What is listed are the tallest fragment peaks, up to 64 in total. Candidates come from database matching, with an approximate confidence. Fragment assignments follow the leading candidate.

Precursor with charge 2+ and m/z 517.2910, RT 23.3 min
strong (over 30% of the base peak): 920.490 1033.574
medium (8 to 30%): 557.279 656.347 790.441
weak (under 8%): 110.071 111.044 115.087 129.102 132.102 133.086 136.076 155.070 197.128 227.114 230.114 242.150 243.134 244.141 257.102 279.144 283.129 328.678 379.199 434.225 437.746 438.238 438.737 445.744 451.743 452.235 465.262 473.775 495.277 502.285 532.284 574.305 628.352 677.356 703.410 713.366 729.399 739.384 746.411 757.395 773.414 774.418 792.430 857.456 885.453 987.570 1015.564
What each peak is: 132.102 y1; 227.114 b2-NH3; 242.150 y2-H2O; 243.134 y2-NH3; 244.141 b2; 279.144 b5-NH3++; 328.678 b6-NH3++; 379.199 b7-NH3++; 451.743 b8++; 465.262 y8-NH3++; 473.775 y8++; 557.279 b5-NH3; 574.305 b5; 656.347 b6-NH3; 703.410 y6; 757.395 b7-NH3; 773.414 y7-NH3; 774.418 b7; 790.441 y7; 885.453 b8-NH3; 1033.574 precursor
Suggested sequence: SRSSRVTQL, probability 0.99
Formula: C41H76N16O15; Calculated monoisotopic mass: 1032.5676 Da; Mass error: -0.2 ppm; Share of listed intensity explained: 55%; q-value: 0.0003; Species: Homo sapiens; Precursor neutral mass: 1032.567 Da

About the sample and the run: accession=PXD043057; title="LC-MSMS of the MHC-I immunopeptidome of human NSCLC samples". Origin (species): Homo sapiens. Recorded for this sample: material: lung tumor tissue; clinical group: non-small cell lung carcinoma; extract: MHC class I immunoprecipitation (W6/32), eluted peptides. Data were acquired on peptides that had not been treated with a protease. Acquisition instrument: orbitrap.